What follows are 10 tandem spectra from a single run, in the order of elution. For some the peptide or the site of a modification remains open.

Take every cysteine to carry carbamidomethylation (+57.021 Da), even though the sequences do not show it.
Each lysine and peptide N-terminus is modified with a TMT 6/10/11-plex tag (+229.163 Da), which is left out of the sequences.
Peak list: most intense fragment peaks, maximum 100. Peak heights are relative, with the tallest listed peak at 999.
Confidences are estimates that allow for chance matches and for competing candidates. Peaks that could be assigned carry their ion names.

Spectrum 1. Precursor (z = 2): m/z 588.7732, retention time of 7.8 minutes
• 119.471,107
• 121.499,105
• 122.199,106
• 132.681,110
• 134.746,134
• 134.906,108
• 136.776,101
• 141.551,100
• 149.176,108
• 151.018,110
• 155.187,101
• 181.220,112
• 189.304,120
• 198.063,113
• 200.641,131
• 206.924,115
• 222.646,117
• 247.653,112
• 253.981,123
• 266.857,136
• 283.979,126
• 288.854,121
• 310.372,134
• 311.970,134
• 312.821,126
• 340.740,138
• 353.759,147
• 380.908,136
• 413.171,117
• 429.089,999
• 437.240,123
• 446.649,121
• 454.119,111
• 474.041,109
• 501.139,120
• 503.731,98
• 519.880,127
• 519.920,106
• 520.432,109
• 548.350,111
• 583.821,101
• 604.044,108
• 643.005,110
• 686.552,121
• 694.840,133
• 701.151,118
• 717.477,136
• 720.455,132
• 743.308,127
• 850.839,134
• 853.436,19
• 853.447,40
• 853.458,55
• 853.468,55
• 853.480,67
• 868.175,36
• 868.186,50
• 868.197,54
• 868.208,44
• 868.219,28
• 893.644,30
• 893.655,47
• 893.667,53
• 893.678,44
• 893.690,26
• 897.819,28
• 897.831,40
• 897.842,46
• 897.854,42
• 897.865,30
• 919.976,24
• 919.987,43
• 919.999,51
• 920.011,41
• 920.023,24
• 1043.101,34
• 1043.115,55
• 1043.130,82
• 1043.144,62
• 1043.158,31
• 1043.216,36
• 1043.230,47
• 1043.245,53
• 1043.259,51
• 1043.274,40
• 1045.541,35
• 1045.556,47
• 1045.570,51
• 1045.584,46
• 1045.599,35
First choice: none found

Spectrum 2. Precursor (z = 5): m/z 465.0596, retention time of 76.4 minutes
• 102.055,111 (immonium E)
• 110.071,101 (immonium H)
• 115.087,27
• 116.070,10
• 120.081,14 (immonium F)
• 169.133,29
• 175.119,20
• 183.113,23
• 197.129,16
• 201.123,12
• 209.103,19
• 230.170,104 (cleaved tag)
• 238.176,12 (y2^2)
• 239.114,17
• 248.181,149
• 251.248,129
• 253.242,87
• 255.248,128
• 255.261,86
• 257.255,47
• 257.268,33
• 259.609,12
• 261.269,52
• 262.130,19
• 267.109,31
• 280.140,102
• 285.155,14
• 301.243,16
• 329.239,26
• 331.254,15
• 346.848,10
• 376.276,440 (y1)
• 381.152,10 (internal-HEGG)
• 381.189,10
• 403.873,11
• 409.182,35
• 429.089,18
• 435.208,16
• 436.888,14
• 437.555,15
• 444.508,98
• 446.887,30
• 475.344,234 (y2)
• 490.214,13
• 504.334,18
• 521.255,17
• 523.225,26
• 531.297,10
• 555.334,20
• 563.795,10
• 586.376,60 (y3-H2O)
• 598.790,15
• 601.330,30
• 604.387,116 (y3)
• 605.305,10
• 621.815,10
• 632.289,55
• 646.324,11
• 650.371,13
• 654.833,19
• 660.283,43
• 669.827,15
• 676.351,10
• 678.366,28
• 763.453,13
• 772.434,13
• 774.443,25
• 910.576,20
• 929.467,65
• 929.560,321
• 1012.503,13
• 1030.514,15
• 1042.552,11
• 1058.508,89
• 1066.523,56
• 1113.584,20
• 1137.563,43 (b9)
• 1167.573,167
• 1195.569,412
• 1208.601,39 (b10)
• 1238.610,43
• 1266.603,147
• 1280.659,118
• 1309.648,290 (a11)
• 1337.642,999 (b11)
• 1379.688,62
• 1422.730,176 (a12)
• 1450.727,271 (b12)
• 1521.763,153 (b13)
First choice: AAHEGGHFTAEIAPVEVK
ID confidence: 0.90
Chemical formula: C99[13C]8H167N25[15N]2O30; Monoisotopic mass: 2320.2581 Da; Intensity explained: 49%; Protein: Acetyl-CoA acyltransferase 2 (A0A3Q2ECR0); Position in protein: 192-209

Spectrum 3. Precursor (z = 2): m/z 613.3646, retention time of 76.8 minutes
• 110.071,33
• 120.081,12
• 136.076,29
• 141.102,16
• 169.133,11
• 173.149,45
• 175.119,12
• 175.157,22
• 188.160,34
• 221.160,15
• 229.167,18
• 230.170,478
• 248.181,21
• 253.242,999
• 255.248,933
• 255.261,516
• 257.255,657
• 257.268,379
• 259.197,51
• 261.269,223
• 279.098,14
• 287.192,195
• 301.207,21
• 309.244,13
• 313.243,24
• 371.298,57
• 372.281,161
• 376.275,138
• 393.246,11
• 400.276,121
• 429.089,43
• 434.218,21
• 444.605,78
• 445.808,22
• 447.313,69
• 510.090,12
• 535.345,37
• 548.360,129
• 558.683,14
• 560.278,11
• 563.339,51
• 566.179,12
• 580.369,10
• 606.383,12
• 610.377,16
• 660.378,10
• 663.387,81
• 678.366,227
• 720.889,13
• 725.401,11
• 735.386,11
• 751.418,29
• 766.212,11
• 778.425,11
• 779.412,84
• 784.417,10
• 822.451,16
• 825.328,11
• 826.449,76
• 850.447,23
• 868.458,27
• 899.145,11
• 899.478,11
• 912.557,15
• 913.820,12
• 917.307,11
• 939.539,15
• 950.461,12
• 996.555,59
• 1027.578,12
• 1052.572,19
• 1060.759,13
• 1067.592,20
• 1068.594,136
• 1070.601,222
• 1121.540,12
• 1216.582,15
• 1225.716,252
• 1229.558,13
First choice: unidentified

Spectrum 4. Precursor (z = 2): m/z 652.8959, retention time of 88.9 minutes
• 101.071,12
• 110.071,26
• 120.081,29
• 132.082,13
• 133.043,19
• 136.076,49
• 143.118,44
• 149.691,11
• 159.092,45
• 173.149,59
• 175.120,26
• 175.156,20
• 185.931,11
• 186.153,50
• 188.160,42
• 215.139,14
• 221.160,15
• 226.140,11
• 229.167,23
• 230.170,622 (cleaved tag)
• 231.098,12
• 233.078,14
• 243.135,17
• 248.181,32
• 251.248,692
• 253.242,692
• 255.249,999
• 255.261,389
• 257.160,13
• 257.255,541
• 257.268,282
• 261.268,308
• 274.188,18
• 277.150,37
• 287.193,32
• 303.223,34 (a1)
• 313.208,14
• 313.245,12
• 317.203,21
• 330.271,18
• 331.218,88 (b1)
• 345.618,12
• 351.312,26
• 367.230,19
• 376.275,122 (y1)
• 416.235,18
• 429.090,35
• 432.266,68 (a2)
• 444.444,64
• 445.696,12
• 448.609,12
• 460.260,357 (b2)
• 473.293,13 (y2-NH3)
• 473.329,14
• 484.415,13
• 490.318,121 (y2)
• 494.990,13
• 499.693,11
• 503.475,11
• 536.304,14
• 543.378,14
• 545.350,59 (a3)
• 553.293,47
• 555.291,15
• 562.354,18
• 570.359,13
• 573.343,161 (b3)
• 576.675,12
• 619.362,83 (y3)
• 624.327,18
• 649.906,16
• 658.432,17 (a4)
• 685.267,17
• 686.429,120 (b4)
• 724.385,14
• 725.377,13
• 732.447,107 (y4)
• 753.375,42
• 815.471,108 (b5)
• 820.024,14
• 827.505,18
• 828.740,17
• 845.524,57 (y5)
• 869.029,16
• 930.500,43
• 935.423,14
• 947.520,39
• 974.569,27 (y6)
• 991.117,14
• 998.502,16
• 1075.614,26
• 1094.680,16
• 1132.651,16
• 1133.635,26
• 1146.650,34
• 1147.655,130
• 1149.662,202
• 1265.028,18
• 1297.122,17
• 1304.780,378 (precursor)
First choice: TEILENK
ID confidence: 0.90
Chemical formula: C52[13C]8H103N11[15N]2O18; Monoisotopic mass: 1303.7753 Da; Intensity explained: 30%

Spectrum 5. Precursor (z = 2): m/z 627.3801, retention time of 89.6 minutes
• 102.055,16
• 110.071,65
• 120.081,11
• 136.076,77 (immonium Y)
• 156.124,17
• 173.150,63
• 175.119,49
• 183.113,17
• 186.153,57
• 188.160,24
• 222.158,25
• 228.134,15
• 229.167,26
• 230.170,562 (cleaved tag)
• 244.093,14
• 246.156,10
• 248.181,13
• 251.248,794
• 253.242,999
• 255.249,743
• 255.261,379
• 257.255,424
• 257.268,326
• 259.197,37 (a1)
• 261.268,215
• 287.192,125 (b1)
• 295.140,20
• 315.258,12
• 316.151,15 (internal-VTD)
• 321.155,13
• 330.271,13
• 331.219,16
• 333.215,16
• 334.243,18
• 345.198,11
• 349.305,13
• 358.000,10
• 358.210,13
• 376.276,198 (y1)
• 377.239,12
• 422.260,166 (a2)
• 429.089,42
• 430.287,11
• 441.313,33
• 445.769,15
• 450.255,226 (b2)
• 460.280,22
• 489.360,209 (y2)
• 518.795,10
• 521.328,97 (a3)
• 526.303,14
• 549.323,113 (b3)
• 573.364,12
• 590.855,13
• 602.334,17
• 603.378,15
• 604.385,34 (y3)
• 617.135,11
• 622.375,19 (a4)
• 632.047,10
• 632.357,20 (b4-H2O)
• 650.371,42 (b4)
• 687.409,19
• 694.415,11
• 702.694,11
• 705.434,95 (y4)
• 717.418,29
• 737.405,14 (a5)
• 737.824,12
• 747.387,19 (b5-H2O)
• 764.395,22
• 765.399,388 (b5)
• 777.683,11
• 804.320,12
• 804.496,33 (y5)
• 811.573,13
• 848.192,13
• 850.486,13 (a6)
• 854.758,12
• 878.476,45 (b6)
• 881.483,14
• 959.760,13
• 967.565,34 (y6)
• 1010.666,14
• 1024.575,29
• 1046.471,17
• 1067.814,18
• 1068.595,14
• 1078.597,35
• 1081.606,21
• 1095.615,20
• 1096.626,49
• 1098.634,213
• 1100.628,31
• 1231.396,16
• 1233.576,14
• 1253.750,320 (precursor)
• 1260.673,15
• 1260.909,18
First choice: GYVTDIK
ID confidence: 0.90
Chemical formula: C52[13C]8H98N10[15N]2O16; Monoisotopic mass: 1252.7433 Da; Intensity explained: 35%

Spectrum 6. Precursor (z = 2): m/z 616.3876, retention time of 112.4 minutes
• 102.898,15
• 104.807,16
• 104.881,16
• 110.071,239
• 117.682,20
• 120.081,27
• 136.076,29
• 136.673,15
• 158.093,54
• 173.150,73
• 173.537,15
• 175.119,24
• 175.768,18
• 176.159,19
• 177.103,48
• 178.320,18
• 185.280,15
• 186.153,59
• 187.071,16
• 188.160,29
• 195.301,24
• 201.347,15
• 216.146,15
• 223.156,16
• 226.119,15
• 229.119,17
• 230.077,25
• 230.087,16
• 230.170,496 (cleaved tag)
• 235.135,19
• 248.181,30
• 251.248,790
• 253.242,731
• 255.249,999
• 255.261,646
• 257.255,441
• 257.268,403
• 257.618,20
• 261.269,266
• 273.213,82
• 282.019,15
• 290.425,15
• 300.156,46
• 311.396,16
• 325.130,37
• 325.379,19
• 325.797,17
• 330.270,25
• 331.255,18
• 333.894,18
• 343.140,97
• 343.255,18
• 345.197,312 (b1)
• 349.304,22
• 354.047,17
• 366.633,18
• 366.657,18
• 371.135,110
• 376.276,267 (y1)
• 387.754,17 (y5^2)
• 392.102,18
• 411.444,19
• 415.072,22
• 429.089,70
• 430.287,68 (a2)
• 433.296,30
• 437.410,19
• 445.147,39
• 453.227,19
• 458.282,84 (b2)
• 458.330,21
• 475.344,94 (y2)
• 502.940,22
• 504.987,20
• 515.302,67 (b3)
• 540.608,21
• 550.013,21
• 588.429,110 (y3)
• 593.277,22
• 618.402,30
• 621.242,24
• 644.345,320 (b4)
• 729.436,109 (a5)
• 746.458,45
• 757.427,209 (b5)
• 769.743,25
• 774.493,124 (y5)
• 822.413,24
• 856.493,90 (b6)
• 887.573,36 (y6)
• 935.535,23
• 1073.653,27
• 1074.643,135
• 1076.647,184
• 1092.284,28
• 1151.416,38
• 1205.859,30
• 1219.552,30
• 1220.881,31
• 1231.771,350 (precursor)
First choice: DLGELVK
ID confidence: 0.50

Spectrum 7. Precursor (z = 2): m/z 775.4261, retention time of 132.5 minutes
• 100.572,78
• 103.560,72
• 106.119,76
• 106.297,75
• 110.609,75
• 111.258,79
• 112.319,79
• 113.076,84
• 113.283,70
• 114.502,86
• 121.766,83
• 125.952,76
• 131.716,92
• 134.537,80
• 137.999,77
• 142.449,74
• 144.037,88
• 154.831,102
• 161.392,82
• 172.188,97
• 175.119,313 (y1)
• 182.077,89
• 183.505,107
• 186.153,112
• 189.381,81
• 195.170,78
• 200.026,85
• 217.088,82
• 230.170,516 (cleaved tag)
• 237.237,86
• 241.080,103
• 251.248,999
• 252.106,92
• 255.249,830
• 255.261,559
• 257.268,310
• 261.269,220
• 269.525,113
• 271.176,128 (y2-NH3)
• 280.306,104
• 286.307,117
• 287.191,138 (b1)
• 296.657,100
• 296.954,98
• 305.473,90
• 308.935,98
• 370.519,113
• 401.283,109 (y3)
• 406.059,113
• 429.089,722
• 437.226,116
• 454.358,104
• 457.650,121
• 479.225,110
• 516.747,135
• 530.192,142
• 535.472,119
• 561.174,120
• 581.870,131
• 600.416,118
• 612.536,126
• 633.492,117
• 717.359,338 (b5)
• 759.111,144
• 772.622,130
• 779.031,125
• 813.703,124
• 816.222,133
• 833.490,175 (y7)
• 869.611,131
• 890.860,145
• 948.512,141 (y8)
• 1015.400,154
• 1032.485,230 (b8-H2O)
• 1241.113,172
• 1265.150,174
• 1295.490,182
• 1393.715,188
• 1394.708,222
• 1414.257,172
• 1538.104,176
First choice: GLSDDMTTVLIR
ID confidence: 0.75

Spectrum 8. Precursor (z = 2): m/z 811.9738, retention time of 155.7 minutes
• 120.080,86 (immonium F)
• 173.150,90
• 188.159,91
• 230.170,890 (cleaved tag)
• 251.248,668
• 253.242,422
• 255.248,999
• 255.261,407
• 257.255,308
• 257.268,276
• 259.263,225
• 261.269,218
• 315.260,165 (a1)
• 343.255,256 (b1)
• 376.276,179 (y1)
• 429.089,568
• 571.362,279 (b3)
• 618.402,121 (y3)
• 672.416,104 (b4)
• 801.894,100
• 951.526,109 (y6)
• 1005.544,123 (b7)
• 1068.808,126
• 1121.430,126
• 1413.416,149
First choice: LLDTAFDLEK
ID confidence: 0.80

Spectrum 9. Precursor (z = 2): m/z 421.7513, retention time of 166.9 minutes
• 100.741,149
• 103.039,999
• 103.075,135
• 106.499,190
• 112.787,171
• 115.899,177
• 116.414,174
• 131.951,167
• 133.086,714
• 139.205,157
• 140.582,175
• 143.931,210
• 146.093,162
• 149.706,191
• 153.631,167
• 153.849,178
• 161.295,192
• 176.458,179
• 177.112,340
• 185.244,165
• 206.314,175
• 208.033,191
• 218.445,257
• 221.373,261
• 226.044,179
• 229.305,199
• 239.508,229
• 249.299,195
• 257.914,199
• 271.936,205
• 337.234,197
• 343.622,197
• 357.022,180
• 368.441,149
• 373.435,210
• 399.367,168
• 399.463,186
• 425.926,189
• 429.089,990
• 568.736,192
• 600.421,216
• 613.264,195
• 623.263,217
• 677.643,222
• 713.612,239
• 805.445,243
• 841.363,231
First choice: no peptide assigned

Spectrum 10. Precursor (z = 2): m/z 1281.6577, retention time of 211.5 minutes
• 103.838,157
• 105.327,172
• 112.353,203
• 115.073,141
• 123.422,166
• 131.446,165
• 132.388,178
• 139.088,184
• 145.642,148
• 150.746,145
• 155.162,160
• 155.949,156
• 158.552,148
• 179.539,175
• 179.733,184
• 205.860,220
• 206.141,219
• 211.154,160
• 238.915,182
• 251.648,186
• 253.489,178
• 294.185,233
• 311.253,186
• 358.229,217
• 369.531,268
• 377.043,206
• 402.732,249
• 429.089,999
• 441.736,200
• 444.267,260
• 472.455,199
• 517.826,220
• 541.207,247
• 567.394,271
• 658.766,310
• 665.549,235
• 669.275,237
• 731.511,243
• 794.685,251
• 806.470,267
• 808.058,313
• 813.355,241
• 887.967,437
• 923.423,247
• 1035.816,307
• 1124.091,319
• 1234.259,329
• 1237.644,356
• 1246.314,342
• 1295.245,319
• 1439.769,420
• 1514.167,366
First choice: unknown

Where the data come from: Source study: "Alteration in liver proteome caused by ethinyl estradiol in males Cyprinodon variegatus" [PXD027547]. The sample was sourced from Cyprinodon variegatus. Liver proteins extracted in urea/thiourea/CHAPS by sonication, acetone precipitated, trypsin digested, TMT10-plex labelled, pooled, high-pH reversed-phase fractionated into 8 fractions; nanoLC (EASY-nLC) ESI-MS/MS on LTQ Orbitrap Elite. Recorded for this sample: run type: fraction series; material: liver; sex: male; TMT mix: 5 ethinyl estradiol 100 ng/L pools and 5 solvent control (DMSO) pools; time: 7 days exposure. Protease: trypsin. The peptides were measured on LTQ Orbitrap Elite.